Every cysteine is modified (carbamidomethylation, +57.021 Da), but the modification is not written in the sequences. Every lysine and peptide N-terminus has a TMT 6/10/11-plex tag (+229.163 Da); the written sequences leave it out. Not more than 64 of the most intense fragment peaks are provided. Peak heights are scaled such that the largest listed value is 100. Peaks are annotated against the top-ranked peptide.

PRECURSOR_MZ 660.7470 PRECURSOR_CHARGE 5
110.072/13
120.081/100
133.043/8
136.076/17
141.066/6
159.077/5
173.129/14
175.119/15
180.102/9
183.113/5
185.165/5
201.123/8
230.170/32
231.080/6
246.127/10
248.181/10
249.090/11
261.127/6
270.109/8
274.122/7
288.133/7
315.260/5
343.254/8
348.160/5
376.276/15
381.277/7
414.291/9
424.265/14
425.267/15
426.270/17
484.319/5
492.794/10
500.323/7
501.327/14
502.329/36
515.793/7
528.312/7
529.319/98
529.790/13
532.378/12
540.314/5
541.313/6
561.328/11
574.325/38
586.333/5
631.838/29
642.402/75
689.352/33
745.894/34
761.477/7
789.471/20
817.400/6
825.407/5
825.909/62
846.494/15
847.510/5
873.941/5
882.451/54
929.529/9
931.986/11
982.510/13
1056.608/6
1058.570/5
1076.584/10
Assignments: 110.072 is Imm-H, 120.081 is Imm-F, 133.043 is Imm-C(cam), 136.076 is Imm-Y, 141.066 is GT-H2O internal, 159.077 is GT internal, 173.129 is TV-CO internal, 183.113 is TV-H2O internal, 201.123 is TV internal, 230.170 is intact tag, 231.080 is M[Oxidation]T-H2O internal, 246.127 is IC-CO internal, 249.090 is M[Oxidation]T internal, 261.127 is LM[Oxidation] internal, 274.122 is IC internal, 315.260 is a1, 343.254 is b1, 348.160 is M[Oxidation]TV internal, 376.276 is y1, 414.291 is b2, 424.265 is y5 2+, 492.794 is y6 2+, 501.327 is a3, 529.319 is b3, 532.378 is y2, 574.325 is y7 2+, 631.838 is y8 2+, 642.402 is b4, 689.352 is y9 2+, 745.894 is y10 2+, 761.477 is a5, 789.471 is b5, 817.400 is y11-NH3 2+, 825.909 is y11 2+, 846.494 is b6, 873.941 is y12-NH3 2+, 882.451 is y12 2+, 929.529 is b7-H2O, 931.986 is y13 2+, 982.510 is y14 2+, 1058.570 is b8-H2O, 1076.584 is b8
Ranked matches:
#1 LADLFGTELM[Oxidation]TVICLDDYHSLDRK (confidence 99%)
Mods: oxidation on M10; Elemental formula: C140[13C]8H237N33[15N]2O45S2; Theoretical neutral mass: 3298.6983 Da; Matched intensity: 80%; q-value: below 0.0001; Order not shown by the fragments: T7-E8, L9-M10, S20-D22

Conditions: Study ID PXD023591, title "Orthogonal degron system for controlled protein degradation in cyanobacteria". Sample origin: Synechococcus elongatus PCC 7942 = FACHB-805. Protein digestion was performed with trypsin.